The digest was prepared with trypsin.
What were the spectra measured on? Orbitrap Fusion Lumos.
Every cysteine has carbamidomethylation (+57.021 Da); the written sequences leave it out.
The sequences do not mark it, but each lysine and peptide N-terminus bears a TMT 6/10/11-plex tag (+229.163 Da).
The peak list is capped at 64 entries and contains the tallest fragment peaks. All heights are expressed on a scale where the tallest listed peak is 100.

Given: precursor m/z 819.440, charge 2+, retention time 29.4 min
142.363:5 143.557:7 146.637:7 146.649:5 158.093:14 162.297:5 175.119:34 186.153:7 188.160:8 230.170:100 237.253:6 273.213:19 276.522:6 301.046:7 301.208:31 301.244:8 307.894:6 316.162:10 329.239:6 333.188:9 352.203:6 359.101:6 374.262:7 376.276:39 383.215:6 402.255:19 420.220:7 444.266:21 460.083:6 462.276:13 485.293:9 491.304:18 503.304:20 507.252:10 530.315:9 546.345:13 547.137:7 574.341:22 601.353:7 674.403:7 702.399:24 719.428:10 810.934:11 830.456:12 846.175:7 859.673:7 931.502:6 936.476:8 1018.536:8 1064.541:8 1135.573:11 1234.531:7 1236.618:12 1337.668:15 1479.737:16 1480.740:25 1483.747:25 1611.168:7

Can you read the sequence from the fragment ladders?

Converting the precursor at m/z 819.440 (2+) to neutral mass gives 1636.865 Da.

Stepping through the y ions from the C-terminus, beginning from water plus a proton (19.018):
y1 175.119: +156.101 = R
y3 333.188: +158.069 = a gap that could be A + S, or G + T
y4 420.220: +87.032 = S
y5 507.252: +87.032 = S
y? 936.476: +429.224 = unidentified residues
y? 1064.541: +128.065 = Q
y? 1135.573: +71.032 = A
y? 1236.618: +101.045 = T
y? 1337.668: +101.050 = T
Beyond the last y ion, up to the whole peptide (MH+): 300.20 = A with the terminal +229.16

b ions: N-terminus first, starting mass one proton (1.007):
b1 301.208: +300.201 = A with the terminal +229.16
b2 402.255: +101.047 = T
b3 503.304: +101.049 = T
b4 574.341: +71.037 = A
b5 702.399: +128.058 = Q
b6 830.456: +128.057 = Q
b7 931.502: +101.046 = T
b8 1018.536: +87.034 = S

The complement of y 507.252 lies 113.09 from b 1018.536: L/I

Combined: ATTAQQTSLSS[158.069 Da]R. These steps give only the mass of each gap. Leu and Ile weigh the same, so both are written L.

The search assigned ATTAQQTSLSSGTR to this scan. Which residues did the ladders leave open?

Gap 158.069 -> GT (158.069)
Peptide mass: 1636.858 Da (calculated).

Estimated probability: 0.99
Annotated peaks: cleaved tag = 230.170 | y1 = 175.119 | b1 = 301.208 | b5 = 702.399 | b4 = 574.341 | b3 = 503.304 | a1 = 273.213 | b2 = 402.255 | y13 = 1337.668 | y1-NH3 = 158.093 | a4 = 546.345 | b6 = 830.456 | y12 = 1236.618 | y11 = 1135.573 | y3-NH3 = 316.162 | y5 = 507.252 | b3-H2O = 485.293 | y3 = 333.188 | b8 = 1018.536 | y10 = 1064.541 | y9 = 936.476 | y4 = 420.220 | a2 = 374.262 | a5 = 674.403 | b7 = 931.502